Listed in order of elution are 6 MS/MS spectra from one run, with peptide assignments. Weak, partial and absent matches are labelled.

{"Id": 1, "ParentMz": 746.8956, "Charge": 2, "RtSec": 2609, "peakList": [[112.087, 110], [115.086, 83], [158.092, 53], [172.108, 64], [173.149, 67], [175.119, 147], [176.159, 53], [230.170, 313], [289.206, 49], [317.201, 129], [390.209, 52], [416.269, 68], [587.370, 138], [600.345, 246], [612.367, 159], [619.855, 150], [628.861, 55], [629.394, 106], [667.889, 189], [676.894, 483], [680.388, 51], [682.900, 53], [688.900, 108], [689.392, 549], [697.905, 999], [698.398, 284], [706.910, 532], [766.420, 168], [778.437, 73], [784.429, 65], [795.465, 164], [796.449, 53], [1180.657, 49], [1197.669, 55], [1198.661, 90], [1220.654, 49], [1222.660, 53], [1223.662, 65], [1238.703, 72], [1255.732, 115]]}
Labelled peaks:
- 175.119: y1 +R
- 390.209: y4 +ASG
- 600.345: y6 +PL
- 317.201: b1 +[+229.1629]-S
- 416.269: b2 +V
- 629.394: b4 +GR
- 158.092: y1-17
- 766.420: y8-98
- 612.367: b4-17
- 795.465: b6-98
- 289.206: a1
- 697.905: precursor-98^2
- 112.087: immonium R-17
- 230.170: whole tag
Leading candidate: [+229.1629]-SVGRPS[+79.9663]PLASGR
Confidence: 0.99
Theoretical neutral mass: 1491.7762 Da; Backbone bonds with an ion: 6 of 11

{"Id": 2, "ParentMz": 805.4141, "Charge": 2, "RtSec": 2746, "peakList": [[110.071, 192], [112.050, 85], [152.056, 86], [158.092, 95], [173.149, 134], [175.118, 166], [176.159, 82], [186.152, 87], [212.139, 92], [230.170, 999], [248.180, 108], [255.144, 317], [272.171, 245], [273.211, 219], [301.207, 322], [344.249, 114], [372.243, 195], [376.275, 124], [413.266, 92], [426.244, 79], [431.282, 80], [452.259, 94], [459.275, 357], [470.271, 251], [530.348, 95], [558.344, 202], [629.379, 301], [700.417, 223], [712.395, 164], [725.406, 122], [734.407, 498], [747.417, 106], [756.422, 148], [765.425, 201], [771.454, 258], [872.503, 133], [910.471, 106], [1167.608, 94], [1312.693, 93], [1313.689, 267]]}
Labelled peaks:
- 175.118: y1 +R
- 272.171: y2 +P
- 470.271: y4 +PT
- 301.207: b1 +[+229.1629]-A
- 372.243: b2 +A
- 459.275: b3 +S
- 558.344: b4 +V
- 629.379: b5 +A
- 700.417: b6 +A
- 771.454: b7 +A
- 872.503: b8 +T
- 158.092: y1-17
- 255.144: y2-17
- 452.259: y4-18
- 273.211: a1
- 344.249: a2
- 431.282: a3
- 530.348: a4
- 756.422: precursor-98^2
- 230.170: whole tag
Leading candidate: [+229.1629]-AASVAAATTS[+79.9663]PTPR
Confidence: 0.90
Alternatives: [+229.1629]-AASVAAATT[+79.9663]SPTPR, probability 0.05
Too few site-determining ions to place the modification firmly.
Theoretical neutral mass: 1608.8075 Da; Backbone bonds with an ion: 11 of 13

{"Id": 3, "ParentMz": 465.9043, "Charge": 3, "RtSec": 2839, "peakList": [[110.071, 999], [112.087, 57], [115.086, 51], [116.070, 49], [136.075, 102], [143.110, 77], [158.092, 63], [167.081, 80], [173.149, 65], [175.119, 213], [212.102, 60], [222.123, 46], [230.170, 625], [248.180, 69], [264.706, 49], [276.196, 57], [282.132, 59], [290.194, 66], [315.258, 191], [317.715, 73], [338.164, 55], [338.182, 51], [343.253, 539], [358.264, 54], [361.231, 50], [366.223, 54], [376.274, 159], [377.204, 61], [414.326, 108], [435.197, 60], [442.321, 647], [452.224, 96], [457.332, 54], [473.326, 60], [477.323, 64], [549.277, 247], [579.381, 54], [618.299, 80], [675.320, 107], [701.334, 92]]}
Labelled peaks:
- 175.119: y1 +R
- 338.182: y2 +Y
- 452.224: y3 +N
- 549.277: y4 +P
- 343.253: b1 +[+229.1629]-L
- 442.321: b2 +V
- 579.381: b3 +H
- 290.194: b3^2
- 158.092: y1-17
- 435.197: y3-17
- 618.299: y5-98
- 315.258: a1
- 414.326: a2
- 212.102: int. PN
- 110.071: immonium H
- 112.087: immonium R-17
- 136.075: immonium Y
- 230.170: whole tag
Leading candidate: [+229.1629]-LVHTS[+79.9663]PNYR
Confidence: 0.95
Theoretical neutral mass: 1394.6911 Da; Backbone bonds with an ion: 7 of 8

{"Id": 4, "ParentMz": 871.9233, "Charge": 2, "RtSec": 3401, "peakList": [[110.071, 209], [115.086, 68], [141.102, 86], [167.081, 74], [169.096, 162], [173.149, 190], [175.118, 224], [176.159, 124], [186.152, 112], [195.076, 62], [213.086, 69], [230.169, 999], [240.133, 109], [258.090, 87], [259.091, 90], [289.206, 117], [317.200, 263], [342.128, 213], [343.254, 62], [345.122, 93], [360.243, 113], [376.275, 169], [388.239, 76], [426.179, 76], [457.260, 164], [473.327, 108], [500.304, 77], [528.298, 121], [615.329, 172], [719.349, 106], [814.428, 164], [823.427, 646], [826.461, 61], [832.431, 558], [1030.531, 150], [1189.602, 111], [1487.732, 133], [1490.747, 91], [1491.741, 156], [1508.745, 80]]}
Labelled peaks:
- 175.118: y1 +R
- 719.349: y6
- 1030.531: y9 +PLT
- 317.200: b1 +[+229.1629]-S
- 388.239: b2 +A
- 457.260: b3-98
- 528.298: b4-98
- 615.329: b5-98
- 289.206: a1
- 360.243: a2
- 345.122: int. PC[+57.0215]S
- 230.169: whole tag
Leading candidate: [+229.1629]-SAS[+79.9663]ASPLTPC[+57.0215]SVTR
Confidence: 0.65
Alternatives: [+229.1629]-SASAS[+79.9663]PLTPC[+57.0215]SVTR, probability 0.35
Too few site-determining ions to place the modification firmly.

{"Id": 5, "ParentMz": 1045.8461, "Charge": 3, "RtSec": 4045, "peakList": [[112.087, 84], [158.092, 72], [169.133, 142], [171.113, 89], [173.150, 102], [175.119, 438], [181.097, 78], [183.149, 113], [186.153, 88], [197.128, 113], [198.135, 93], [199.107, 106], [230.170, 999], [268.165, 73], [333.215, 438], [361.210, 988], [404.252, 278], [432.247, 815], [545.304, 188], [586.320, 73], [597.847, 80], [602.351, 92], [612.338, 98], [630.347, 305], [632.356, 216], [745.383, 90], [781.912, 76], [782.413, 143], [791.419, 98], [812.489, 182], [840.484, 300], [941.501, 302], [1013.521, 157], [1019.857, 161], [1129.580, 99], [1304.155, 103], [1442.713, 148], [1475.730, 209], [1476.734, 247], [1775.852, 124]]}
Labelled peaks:
- 175.119: y1 +R
- 545.304: y4 +QIE
- 745.383: y6 +AE
- 941.501: y8 +PV
- 1129.580: y10 +ST
- 1475.730: y14
- 361.210: b1 +[+229.1629]-M
- 432.247: b2 +A
- 630.347: b4 +PT
- 840.484: b6 +PI
- 597.847: b9^2 +PTR
- 158.092: y1-17
- 612.338: b4-18
- 632.356: b10-98^2
- 781.912: b13-98^2
- 333.215: a1
- 404.252: a2
- 602.351: a4
- 812.489: a6
- 169.133: int. PV-28
- 171.113: int. VA
- 181.097: int. PT-18
- 197.128: int. PV
- 199.107: int. PT
- 268.165: int. PVA
- 112.087: immonium R-17
- 230.170: whole tag
- 782.413: b13-98^2 isotope
- 1476.734: y14 isotope
Leading candidate: [+229.1629]-MAPTPIPTRS[+79.9663]PSDSSTASTPVAEQIER
Confidence: 0.85
Alternatives: another sequence or form, probability 0.15
Theoretical neutral mass: 3134.5158 Da; Backbone bonds with an ion: 11 of 26

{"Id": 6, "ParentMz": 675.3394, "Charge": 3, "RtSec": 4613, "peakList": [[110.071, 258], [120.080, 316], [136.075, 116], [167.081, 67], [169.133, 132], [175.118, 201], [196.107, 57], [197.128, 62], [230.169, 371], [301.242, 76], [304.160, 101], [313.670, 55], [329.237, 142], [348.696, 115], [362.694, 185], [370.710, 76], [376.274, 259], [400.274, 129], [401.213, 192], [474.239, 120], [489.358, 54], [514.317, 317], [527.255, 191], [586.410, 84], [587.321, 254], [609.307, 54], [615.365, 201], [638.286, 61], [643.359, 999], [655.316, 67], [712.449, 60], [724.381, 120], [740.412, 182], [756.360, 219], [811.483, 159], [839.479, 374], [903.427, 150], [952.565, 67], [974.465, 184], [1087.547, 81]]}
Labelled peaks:
- 175.118: y1 +R
- 304.160: y2 +E
- 401.213: y3 +P
- 329.237: b1 +[+229.1629]-V
- 400.274: b2 +A
- 514.317: b3 +N
- 643.359: b4 +E
- 740.412: b5 +P
- 839.479: b6 +V
- 952.565: b7 +L
- 527.255: y5-98
- 655.316: y6-98
- 756.360: y7-98
- 903.427: y8-98
- 974.465: y9-98
- 1087.547: y10-98
- 301.242: a1
- 615.365: a4
- 811.483: a6
- 169.133: int. PV-28
- 197.128: int. PV
- 120.080: immonium F
- 230.169: whole tag
Leading candidate: [+229.1629]-VANEPVLAFTQGS[+79.9663]PER
Confidence: 0.99
Theoretical neutral mass: 2022.9979 Da; Backbone bonds with an ion: 10 of 15

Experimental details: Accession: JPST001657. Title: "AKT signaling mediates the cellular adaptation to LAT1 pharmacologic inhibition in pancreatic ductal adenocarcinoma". The sample was sourced from Homo sapiens. Cell lysates digested, labelled with tandem mass tags, phosphopeptides enriched by immobilized metal affinity chromatography (stepwise elution fractions); LC-MS/MS on a Q Exactive with MS2-based TMT quantitation. Enzyme: trypsin. The instrument used was Q Exactive.